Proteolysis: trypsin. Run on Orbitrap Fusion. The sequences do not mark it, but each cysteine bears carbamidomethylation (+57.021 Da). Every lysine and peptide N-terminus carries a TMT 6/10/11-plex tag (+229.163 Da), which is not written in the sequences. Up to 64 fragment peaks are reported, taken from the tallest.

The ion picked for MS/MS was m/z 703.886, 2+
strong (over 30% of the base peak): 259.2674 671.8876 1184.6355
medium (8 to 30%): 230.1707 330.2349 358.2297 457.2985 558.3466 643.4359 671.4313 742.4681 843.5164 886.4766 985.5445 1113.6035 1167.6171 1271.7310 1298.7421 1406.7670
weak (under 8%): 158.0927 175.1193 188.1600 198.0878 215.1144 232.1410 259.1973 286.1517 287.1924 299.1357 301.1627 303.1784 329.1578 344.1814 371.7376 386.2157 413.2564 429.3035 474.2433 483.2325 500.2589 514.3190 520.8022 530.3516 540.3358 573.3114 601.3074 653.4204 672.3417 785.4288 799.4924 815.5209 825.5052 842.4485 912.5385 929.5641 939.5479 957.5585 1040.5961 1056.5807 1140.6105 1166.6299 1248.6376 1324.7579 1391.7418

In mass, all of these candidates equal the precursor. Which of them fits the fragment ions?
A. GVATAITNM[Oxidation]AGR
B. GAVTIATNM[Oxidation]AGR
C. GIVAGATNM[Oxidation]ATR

B, which is GAVTIATNM[Oxidation]AGR.

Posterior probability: 0.99
Peak annotations:
158.0927 y1-NH3
175.1193 y1
215.1144 y2-NH3
230.1707 tag ion
232.1410 y2
259.1973 a1
286.1517 y3-NH3
287.1924 b1
303.1784 y3
330.2349 a2
358.2297 b2
386.2157 y4-CH4SO
429.3035 a3
457.2985 b3
500.2589 y5-CH4SO
530.3516 a4
540.3358 b4-H2O
558.3466 b4
601.3074 y6-CH4SO
643.4359 a5
653.4204 b5-H2O
671.4313 b5
671.8876 precursor-CH4SO++
672.3417 y7-CH4SO
742.4681 b6
785.4288 y8-CH4SO
815.5209 a7
825.5052 b7-H2O
843.5164 b7
886.4766 y9-CH4SO
929.5641 a8
939.5479 b8-H2O
957.5585 b8
985.5445 y10-CH4SO
1040.5961 b9-CH4SO
1056.5807 y11-CH4SO
1406.7670 precursor